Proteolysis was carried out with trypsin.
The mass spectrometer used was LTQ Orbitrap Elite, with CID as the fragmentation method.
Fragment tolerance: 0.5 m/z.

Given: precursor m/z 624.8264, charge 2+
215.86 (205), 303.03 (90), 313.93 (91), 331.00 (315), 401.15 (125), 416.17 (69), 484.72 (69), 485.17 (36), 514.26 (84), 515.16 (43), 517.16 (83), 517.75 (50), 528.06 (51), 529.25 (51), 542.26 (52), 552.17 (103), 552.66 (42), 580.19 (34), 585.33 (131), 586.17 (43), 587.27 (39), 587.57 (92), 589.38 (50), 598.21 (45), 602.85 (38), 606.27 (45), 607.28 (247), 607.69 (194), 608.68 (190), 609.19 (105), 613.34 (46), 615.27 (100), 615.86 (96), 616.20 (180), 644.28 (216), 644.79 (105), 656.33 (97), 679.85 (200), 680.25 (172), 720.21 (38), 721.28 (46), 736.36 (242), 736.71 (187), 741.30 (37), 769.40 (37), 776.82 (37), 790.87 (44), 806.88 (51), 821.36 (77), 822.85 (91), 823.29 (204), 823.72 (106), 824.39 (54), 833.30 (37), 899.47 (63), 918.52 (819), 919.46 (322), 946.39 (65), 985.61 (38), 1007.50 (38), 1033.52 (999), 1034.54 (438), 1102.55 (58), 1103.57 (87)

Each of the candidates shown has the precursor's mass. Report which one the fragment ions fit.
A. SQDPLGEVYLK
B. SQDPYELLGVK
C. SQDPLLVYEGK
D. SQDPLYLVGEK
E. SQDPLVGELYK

SQDPYELLGVK (B).

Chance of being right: 99%
Fragment annotation:
m/z 215.86: b2
m/z 303.03: a3 or y3
m/z 313.93: b3-NH3
m/z 331.00: b3
m/z 416.17: y4
m/z 517.16: y9 2+
m/z 615.86: precursor-H2O 2+
m/z 720.21: b6
m/z 821.36: y7
m/z 833.30: b7
m/z 918.52: y8
m/z 919.46: y8 M+1
m/z 946.39: b8
m/z 1033.52: y9
m/z 1034.54: y9 M+1
m/z 1102.55: b10